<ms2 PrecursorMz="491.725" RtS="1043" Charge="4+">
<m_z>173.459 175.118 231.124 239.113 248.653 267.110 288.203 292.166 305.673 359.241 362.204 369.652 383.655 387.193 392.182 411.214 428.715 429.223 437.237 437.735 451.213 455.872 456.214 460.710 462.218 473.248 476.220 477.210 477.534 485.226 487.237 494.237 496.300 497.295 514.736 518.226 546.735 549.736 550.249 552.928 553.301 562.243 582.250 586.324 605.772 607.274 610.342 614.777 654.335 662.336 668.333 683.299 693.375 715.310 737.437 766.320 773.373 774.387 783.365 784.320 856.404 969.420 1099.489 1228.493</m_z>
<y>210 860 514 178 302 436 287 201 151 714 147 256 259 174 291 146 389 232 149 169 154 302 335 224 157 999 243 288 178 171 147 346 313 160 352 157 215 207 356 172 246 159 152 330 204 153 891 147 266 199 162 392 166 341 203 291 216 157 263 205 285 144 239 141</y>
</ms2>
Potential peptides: {"SGVYKHEAGDM[+15.9949]M[+31.9898]GGHAIR": "90%"}
Elemental formula: C80H126N26O28S2; Share of listed intensity explained: 45%; Bonds covered: 12 of 17; Measured neutral mass: 1962.871 Da
Labelled peaks: 175.118 [y1], 248.653 [y4++], 288.203 [y2], 305.673 [y6++], 359.241 [y3], 387.193 [y7++], 429.223 [internal-YKH], 456.214 [b9-H2O++], 460.710 [y8++], 477.210 [y13+++], 496.300 [y4], 514.736 [y10-CH4SO++], 518.226 [y9++], 546.735 [y10++], 550.249 [y11-CH4SO++], 582.250 [y11++], 607.274 [y16+++], 610.342 [y6], 654.335 [b6-H2O], 683.299 [y13-CH4SO++], 715.310 [y13++], 773.373 [y7], 783.365 [b7-H2O], 1099.489 [y11-CH4SO]

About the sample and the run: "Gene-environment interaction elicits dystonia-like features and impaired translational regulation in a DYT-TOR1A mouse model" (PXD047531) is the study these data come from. Sample source (organism): Mus musculus. Protein cleavage by trypsin. Tandem mass spectra were obtained on Orbitrap Fusion by means of HCD fragmentation.